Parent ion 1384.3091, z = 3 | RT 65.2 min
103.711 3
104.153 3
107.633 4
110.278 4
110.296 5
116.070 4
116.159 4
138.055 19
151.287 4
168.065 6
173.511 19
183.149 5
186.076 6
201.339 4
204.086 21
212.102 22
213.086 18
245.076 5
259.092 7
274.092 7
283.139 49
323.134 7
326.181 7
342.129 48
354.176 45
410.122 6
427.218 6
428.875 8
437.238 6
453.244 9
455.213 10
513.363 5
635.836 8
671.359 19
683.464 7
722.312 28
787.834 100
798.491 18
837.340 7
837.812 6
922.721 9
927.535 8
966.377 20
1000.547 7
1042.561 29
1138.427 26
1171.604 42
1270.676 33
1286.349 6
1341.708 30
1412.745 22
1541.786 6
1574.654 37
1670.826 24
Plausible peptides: {"(+229.16)-LGLGIDEDEVAAEEPNAAVPDEIPPLEGDEDASRMEE": "90%"}
Modified residues: a TMT 6/10/11-plex tag on the N-terminus; Elemental formula: C172[13C]4H277N42[15N]O70S; Calculated monoisotopic mass: 4149.9263 Da; Error: -5.0 ppm; Backbone bonds with an ion: 16 of 36; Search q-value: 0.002; Protein match: Heat shock protein HSP 90-beta (HSP90AB1, P08238); Location: 686-722; Observed mass: 4149.905 Da; Stretches of unproven order: L1-L3, G4-I5, P15-I23, P24-E27, G28-D29, A32-E37
Ions assigned:
ion	m/z
int PN	212.10
int PD	213.09
int DE	245.08
y(2)-H2O	259.09
int PNA	283.14
int PDE	342.13
int PNAA	354.18
int EIPP	437.24
int PNAAV	453.24
int PDEI	455.21
b(3)	513.36
b(5)	683.46
y(6)	722.31
y(14)²⁺	787.83
b(6)	798.49
y(7)	837.34
b(7)	927.54
y(8)	966.38
b(8)	1042.56
y(10)	1138.43
b(9)	1171.60
b(10)	1270.68
b(11)	1341.71
b(12)	1412.75
b(13)	1541.79
y(14)	1574.65
b(14)	1670.83

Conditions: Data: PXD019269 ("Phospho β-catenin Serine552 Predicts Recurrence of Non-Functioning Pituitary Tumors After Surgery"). The sample derives from Homo sapiens. Sample details: material: pituitary tumour tissue; clinical group: non-functioning pituitary tumour; extract: TiO2 phosphopeptide enrichment; tmt channels: non-invasive/non-recurrent (126), invasive (127, 129), recurrent (130); fraction: bRPLC fraction 10. The peptides come from proteins digested with trypsin. Acquired on LTQ Orbitrap with HCD.